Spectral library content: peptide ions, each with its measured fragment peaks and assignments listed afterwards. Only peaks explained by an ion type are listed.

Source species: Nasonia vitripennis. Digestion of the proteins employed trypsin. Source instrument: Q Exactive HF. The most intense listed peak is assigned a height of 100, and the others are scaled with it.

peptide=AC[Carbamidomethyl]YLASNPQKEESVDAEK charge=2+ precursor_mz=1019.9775
(147.112,20%) [y1]
(232.075,46%) [b2]
(276.155,22%) [y2]
(347.192,43%) [y3]
(395.137,64%) [b3]
(462.219,38%) [y4]
(508.223,27%) [b4]
(579.259,21%) [b5]
(648.318,19%) [y6]
(730.842,13%) [y13++]
(766.356,14%) [y14++]
(777.357,16%) [y7]
(904.439,16%) [y16++]
(906.406,16%) [y8]
(984.451,14%) [y17++]
(1010.967,38%) [p-H2O++]
(1011.457,35%) [p-NH3++]
(1259.608,100%) [y11]
(1373.648,24%) [y12]
(1391.636,13%) [b12]
(1443.661,13%) [y13-NH3]
(1460.685,44%) [y13]
(1531.724,39%) [y14]
(1692.762,23%) [b15]
Est. probability: 99%

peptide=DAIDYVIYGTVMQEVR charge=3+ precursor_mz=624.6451
(136.075,74%) [immonium Y]
(159.076,41%) [a2]
(173.128,13%) [int TV-CO]
(175.118,26%) [y1]
(187.071,35%) [b2]
(201.122,14%) [int TV]
(229.118,12%) [int ID]
(235.143,9%) [int YV-CO]
(251.102,17%) [int DY-CO]
(263.137,10%) [int YV]
(274.186,22%) [y2]
(279.096,34%) [int DY]
(300.156,14%) [b3]
(378.165,41%) [int DYV]
(392.180,16%) [int IDY]
(403.231,12%) [y3]
(415.181,14%) [b4]
(491.249,23%) [int IDYV]
(531.286,41%) [y4]
(578.245,15%) [b5]
(662.326,100%) [y5]
(677.311,29%) [b6]
(761.396,32%) [y6]
(790.388,9%) [b7]
(862.442,23%) [y7]
(901.451,24%) [y8-H2O]
(919.464,62%) [y8]
(1064.515,32%) [y9-H2O]
(1082.527,52%) [y9]
(1177.600,8%) [y10-H2O]
(1195.618,14%) [y10]
Est. probability: 99%

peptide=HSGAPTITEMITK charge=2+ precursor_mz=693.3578
(102.055,10%) [immonium E]
(104.053,12%) [immonium M]
(110.071,100%) [immonium H]
(129.102,62%) [y1-H2O]
(130.086,16%) [y1-NH3]
(147.112,35%) [y1]
(225.098,51%) [b2]
(248.160,32%) [y2]
(282.118,8%) [b3]
(325.159,9%) [a4]
(353.155,36%) [b4]
(438.715,11%) [b9-H2O++]
(492.288,9%) [y4]
(664.335,8%) [b7]
(684.352,47%) [p-H2O++]
(876.425,8%) [b9-H2O]
(894.424,15%) [b9]
(1025.473,16%) [b10]
(1033.555,32%) [y9]
(1138.550,11%) [b11]
(1161.618,22%) [y11]
(1248.644,23%) [y12]
Est. probability: 99%

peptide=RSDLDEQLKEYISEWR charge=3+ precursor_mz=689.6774
(175.119,67%) [y1]
(361.196,67%) [y2]
(577.271,37%) [y4]
(587.275,52%) [b5]
(607.800,34%) [b10++]
(844.377,86%) [b7]
(853.423,73%) [y6]
(957.462,75%) [b8]
(982.458,100%) [y7]
(1110.546,38%) [y8]
Est. probability: 99%